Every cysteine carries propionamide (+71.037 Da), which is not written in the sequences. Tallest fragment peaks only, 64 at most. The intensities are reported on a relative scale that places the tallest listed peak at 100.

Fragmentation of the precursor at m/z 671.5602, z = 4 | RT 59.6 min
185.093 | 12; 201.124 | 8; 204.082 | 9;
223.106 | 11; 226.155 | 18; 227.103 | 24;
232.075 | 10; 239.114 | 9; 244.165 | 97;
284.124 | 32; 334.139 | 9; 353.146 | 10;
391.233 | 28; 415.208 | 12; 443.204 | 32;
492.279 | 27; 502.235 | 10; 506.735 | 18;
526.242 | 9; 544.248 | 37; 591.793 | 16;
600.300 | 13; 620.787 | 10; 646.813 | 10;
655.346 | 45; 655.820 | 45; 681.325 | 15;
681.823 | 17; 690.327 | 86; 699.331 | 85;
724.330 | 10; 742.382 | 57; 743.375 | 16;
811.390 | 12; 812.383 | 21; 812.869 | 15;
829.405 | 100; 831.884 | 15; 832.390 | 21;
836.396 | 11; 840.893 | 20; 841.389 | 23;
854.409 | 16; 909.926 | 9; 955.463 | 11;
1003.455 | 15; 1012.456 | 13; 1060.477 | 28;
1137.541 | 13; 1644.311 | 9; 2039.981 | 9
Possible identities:
1) ASFHTPFSHLGQSPEGCSSYTFPK	almost certain, 99%
Modifications: only the fixed ones | Molecular formula: C121H171N31O37S | Precursor error: -2.1 ppm | Intensity explained: 83% | Bond coverage: 14 of 23 | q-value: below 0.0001 | Organism: Bos taurus | Measured neutral mass: 2682.212 Da | Stretches of unproven order: A1-H4, P6-H9, L10-G11, P14-E15, P23-K24
Marked peaks:
185.093 | 12 "internal SP"; 201.124 | 8 "n/a"; 204.082 | 9 "internal GC-CO";
223.106 | 11 "n/a"; 226.155 | 18 "y2-H2O+"; 227.103 | 24 "internal PE";
232.075 | 10 "internal GC"; 239.114 | 9 "internal HT"; 244.165 | 97 "y2+";
284.124 | 32 "internal PEG"; 334.139 | 9 "n/a"; 353.146 | 10 "n/a";
391.233 | 28 "y3+"; 415.208 | 12 "y7++"; 443.204 | 32 "b4+";
492.279 | 27 "y4+"; 502.235 | 10 "y8++"; 506.735 | 18 "b9++";
526.242 | 9 "b5-H2O+"; 544.248 | 37 "b5+"; 591.793 | 16 "b11++";
600.300 | 13 "n/a"; 620.787 | 10 "n/a"; 646.813 | 10 "b12-H2O++";
655.346 | 45 "y5+"; 655.820 | 45 "b12++"; 681.325 | 15 "n/a";
681.823 | 17 "n/a"; 690.327 | 86 "b13-H2O++"; 699.331 | 85 "b13++";
724.330 | 10 "n/a"; 742.382 | 57 "y6+"; 743.375 | 16 "n/a";
811.390 | 12 "y7-H2O+"; 812.383 | 21 "b15++"; 812.869 | 15 "n/a";
829.405 | 100 "y7+"; 831.884 | 15 "b16-H2O++"; 832.390 | 21 "b16-NH3++";
836.396 | 11 "y15++"; 840.893 | 20 "b16++"; 841.389 | 23 "b16++ M+1";
854.409 | 16 "n/a"; 909.926 | 9 "n/a"; 955.463 | 11 "n/a";
1003.455 | 15 "y8+"; 1012.456 | 13 "b9+"; 1060.477 | 28 "y9+";
1137.541 | 13 "n/a"; 1644.311 | 9 "n/a"; 2039.981 | 9 "n/a"

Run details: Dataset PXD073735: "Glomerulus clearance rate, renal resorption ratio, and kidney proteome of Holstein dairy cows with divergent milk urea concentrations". The sample comes from Bos taurus. Enzyme used for proteolysis: trypsin. Instrument for these spectra: Q Exactive HF.